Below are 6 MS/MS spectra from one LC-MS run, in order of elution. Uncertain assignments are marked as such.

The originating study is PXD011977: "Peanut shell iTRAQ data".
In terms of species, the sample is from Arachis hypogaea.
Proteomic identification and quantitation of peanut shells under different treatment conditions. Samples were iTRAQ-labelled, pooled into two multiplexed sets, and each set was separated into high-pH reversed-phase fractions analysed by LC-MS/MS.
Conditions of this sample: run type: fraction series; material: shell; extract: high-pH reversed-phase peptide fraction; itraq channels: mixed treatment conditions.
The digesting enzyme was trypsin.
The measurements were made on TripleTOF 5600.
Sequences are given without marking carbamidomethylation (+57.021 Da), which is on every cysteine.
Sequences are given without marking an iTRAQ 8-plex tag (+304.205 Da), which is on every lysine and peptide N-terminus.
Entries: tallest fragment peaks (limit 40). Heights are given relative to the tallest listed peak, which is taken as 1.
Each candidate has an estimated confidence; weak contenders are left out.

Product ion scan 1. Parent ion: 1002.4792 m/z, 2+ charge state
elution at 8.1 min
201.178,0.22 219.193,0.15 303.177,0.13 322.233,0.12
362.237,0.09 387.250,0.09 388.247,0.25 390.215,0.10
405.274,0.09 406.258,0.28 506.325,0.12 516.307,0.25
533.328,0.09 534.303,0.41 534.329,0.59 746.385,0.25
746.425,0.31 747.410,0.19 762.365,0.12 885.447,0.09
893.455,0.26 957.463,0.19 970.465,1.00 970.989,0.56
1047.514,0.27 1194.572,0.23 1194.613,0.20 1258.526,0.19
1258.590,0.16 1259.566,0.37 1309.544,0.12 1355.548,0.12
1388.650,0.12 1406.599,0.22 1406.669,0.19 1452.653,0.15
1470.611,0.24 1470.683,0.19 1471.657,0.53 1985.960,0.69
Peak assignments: 303.177: y3; 390.215: y4; 957.463: y9; 1258.526: y12; 1470.611: y14; 406.258: b1; 534.329: b2; 746.385: b4; 1355.548: y13-H2O; 516.307: b2-H2O; 506.325: a2; 970.465: parent-CH4SO²⁺
Peptide candidates:
1. TQPN(+0.98)GEDM(+15.99)GSLYSAGR	85%
2. something unlisted	15%
Share of listed intensity explained: 35%
Residues the ladder does not order: P3-N4, G5-D7, M8-Y12, A14-R16

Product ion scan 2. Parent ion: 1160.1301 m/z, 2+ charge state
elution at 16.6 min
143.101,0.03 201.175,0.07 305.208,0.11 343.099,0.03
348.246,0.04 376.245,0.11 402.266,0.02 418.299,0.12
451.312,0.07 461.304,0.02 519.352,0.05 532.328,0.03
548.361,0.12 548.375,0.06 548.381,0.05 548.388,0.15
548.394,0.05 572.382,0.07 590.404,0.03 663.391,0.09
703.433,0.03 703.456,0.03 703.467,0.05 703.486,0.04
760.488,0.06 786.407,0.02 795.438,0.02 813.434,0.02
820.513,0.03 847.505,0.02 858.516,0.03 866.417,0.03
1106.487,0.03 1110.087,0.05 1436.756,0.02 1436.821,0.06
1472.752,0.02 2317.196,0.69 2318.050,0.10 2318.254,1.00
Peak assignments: 451.312: y1; 795.438: y5; 418.299: b1; 519.352: b2; 703.467: b4; 760.488: b5; 847.505: b6; 1436.756: b11; 572.382: b3-H2O
Peptide candidates:
1. ITALGSTETEESEGGTK as its M+1 isotope	90%
Share of listed intensity explained: 13%
Residues the ladder does not order: A3-L4, T7-E11, E13-T16

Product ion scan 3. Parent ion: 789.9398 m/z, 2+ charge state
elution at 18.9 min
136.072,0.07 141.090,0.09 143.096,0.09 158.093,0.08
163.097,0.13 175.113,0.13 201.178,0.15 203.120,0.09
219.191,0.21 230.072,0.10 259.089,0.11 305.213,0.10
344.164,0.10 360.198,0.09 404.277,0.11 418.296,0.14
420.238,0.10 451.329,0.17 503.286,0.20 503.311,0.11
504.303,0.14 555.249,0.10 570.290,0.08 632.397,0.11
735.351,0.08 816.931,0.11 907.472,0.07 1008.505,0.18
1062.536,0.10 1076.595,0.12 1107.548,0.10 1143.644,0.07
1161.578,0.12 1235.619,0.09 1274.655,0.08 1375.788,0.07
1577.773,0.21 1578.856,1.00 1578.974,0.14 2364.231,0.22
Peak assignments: 503.286: y4; 1161.578: y10; 418.296: b1; 632.397: b3; 1076.595: b7; 158.093: y1-NH3; 1274.655: b9-NH3; 305.213: tag ion
Peptide candidates:
1. LVDETVN(+0.98)SQLR	50%
2. something unlisted	50%

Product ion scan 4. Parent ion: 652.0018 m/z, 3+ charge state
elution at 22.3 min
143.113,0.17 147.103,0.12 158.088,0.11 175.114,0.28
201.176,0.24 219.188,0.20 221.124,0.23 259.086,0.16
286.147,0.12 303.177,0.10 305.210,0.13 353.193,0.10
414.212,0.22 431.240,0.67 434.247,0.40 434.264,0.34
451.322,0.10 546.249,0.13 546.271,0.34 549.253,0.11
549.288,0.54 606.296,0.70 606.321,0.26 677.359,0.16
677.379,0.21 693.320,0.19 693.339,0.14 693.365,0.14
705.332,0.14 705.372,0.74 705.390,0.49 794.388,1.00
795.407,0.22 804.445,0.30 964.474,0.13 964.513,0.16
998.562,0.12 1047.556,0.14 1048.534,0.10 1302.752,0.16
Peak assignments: 303.177: y3; 431.240: y4; 546.271: y5; 693.339: y6; 794.388: y7; 964.474: y9; 434.247: b1; 549.288: b2; 606.296: b3; 705.372: b4; 804.445: b5; 286.147: y3-NH3; 414.212: y4-NH3; 677.379: a4
Peptide candidates:
1. EN(+0.98)GVVADGITFDQGAR	99%
Share of listed intensity explained: 55%
Residues the ladder does not order: A6-D7, G8-I9, G14-R16

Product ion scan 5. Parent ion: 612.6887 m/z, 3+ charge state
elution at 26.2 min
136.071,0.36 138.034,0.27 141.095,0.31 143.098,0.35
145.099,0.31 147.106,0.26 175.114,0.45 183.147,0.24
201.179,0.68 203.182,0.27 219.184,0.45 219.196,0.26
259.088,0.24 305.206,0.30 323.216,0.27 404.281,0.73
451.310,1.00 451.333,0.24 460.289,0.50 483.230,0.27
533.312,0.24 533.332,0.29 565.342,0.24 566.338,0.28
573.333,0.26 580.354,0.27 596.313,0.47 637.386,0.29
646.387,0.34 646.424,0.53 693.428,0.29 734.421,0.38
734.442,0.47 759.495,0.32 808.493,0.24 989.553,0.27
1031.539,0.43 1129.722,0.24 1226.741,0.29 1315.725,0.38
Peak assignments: 451.310: y1; 566.338: y2; 637.386: y3; 734.442: y4; 404.281: b1; 533.332: b2; 759.495: b4; 989.553: b6
Peptide candidates:
1. VEIIN(+0.98)DLPADK	95%
Share of listed intensity explained: 26%
Residues the ladder does not order: N5-D6

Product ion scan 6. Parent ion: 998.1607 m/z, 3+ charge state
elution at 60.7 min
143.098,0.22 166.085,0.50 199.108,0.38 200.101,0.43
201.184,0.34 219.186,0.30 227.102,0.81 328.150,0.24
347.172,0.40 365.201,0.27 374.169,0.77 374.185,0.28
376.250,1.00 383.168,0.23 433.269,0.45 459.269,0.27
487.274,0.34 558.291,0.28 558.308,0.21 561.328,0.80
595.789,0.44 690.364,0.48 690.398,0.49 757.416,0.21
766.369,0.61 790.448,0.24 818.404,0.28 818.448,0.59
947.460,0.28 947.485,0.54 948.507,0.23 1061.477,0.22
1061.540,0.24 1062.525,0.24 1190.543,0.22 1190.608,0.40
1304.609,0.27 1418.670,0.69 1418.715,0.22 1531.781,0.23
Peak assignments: 166.085: y1; 376.250: b1; 433.269: b2; 561.328: b3; 690.364: b4; 947.485: b6; 1190.543: b8; 1304.609: b10; 1418.670: b11; 347.172: y3-H2O; 328.150: int TPE; 374.169: int PEF; 558.291: int PEFLA
Peptide candidates:
1. AGQEQENEGGNIFSGFTPEFLAQAF	90%
Share of listed intensity explained: 43%
Peptide ends: one end was not made by the enzyme
Residues the ladder does not order: Q5-E6, N7-E8, I12-A24